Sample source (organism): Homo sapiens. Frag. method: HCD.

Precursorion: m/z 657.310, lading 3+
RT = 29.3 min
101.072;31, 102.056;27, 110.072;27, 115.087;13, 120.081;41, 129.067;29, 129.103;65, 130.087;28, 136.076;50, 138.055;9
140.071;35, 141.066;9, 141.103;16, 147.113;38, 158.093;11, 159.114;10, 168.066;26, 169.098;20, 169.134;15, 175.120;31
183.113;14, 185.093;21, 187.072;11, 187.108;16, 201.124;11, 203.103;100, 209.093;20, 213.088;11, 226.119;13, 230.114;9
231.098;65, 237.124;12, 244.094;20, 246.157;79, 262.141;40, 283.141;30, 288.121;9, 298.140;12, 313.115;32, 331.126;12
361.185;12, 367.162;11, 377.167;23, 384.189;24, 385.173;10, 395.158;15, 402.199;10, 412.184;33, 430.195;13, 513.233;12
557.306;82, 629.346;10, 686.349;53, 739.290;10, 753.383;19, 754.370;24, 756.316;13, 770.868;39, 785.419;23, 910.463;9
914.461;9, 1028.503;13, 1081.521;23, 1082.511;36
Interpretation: GADSVPANTENEVEPVDAR
Confidence: 99%
Mods: none | Elemental formula: C80H128N24O34 | Theoretical neutral mass: 1968.9025 Da | Source protein: Amyloid-beta precursor protein (APP, P05067) | Taxon: Homo sapiens | Neutral mass: 1968.908 Da | Stretches of unproven order: G1-A2, P6-E10, P15-V16
Peak assignments:
101.072,a2+
102.056,Imm-E
129.067,b2+
158.093,y1-NH3+
175.120,y1+
244.094,b3+
246.157,y2+
283.141,internal PAN
313.115,b4-H2O+
331.126,b4+
361.185,y3+
384.189,internal PANT
402.199,a5+
412.184,b5-H2O+
430.195,b5+
513.233,internal PANTE
557.306,y5+
686.349,y6+
770.868,y14++
785.419,y7+
914.461,y8+
1028.503,y9+